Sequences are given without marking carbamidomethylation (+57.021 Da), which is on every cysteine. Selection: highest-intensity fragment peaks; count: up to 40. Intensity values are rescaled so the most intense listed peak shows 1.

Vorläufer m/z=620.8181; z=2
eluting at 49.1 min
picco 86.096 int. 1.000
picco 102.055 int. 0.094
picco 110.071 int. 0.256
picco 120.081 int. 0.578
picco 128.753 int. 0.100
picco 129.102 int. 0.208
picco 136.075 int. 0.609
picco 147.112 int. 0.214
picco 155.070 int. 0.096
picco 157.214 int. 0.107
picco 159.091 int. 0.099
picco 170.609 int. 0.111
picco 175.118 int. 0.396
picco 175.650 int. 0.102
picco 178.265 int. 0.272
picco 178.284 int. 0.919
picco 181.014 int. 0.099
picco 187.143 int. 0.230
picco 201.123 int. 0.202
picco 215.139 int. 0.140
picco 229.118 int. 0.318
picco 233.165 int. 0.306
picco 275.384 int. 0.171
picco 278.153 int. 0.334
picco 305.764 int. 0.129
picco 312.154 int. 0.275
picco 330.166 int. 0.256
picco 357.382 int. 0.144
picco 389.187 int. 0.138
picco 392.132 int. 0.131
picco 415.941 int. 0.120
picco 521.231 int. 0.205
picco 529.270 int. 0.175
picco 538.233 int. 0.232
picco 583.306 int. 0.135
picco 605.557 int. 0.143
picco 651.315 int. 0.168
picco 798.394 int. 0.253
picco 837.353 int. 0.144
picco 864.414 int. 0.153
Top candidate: LDTLFIMEMK
Reliability: 99%
Also possible: none
Theoretical neutral mass: 1239.6243 Da
Share of listed intensity explained: 49%
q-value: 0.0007
Protein match: Mannosyl-oligosaccharide 1,2-alpha-mannosidase IA (MAN1A1, P33908)
Residues: 245-254
Neutral mass: 1239.622 Da
Specificity: one end was not made by the enzyme
Labelled peaks: imm. L/I (86.10); imm. F (120.08); y2 (278.15); b2 (229.12); b3-H2O (312.15); b3 (330.17); y6 (798.39); y4 (538.23); int. TL-CO (187.14); y1 (147.11); y1-H2O (129.10); a2 (201.12); y5 (651.32); int. TL (215.14); y3-H2O (389.19); int. MEM (392.13); imm. E (102.06)

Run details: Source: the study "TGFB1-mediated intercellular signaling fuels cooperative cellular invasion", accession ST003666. The sample comes from Homo sapiens. The study asks how leader and follower cell subpopulations, isolated from a collectively invading cancer cell population by image-guided selection (SaGA), communicate during cooperative invasion. Conditioned media from the two subpopulations were compared by label-free proteomics to define differences in their secreted proteins. Experimental condition: material: conditioned medium; strain: follower subpopulation. enzyme=trypsin. MS instrument: Thermo Orbitrap Fusion Lumos Tribrid | fragmentation: HCD.